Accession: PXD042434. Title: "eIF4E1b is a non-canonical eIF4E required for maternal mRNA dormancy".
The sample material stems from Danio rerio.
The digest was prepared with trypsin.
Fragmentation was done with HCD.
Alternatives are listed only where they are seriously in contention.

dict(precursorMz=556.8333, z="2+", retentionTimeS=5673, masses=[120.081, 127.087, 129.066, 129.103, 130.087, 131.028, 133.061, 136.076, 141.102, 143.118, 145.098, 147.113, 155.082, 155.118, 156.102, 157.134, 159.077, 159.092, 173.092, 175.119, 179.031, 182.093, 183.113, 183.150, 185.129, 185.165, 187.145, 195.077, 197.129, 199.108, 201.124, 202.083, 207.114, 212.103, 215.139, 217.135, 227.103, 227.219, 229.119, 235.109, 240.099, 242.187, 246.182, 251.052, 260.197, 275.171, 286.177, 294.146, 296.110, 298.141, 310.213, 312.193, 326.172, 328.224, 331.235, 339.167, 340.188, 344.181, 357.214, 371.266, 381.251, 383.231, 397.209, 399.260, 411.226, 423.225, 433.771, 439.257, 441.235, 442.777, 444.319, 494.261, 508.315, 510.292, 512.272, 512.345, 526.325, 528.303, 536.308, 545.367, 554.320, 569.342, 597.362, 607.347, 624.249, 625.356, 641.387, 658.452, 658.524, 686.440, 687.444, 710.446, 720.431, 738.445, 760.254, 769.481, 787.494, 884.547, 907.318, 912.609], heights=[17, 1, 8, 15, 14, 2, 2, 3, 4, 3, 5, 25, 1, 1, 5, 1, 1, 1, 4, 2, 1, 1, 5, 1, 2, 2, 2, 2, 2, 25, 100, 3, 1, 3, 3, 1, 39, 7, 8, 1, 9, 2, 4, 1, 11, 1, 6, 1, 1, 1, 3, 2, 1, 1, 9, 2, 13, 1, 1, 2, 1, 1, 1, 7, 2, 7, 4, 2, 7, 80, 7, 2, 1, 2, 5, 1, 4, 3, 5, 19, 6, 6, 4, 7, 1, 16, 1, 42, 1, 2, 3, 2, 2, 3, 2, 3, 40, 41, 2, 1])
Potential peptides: {"DIPEITLALK": "very strong"}
Modifications: none; Elemental formula: C51H89N11O16; Theoretical neutral mass: 1111.6489 Da; Mass error: +2.8 ppm; Intensity explained: 75%; Observed mass: 1111.652 Da; Specificity: one end was not made by the enzyme; Residues the ladder does not order: D1-I2
What each peak is: 129.10 y1-H2O; 130.09 y1-NH3; 147.11 y1; 157.13 LA-CO internal; 185.13 LA internal; 187.15 IT-CO internal; 197.13 IT-H2O internal; 199.11 PE-CO internal; 201.12 a2; 215.14 IT internal; 227.10 PE internal; 229.12 b2; 242.19 y2-H2O; 260.20 y2; 286.18 TLA internal; 310.21 ITL-H2O internal; 326.17 b3; 328.22 ITL internal; 331.24 y3; 340.19 IPE internal; 344.18 EIT internal; 399.26 ITLA internal; 433.77 y8-H2O++; 441.24 PEIT internal; 442.78 y8++; 444.32 y4; 545.37 y5; 554.32 PEITL internal; 625.36 PEITLA internal; 658.45 y6; 769.48 y7-H2O; 787.49 y7; 884.55 y8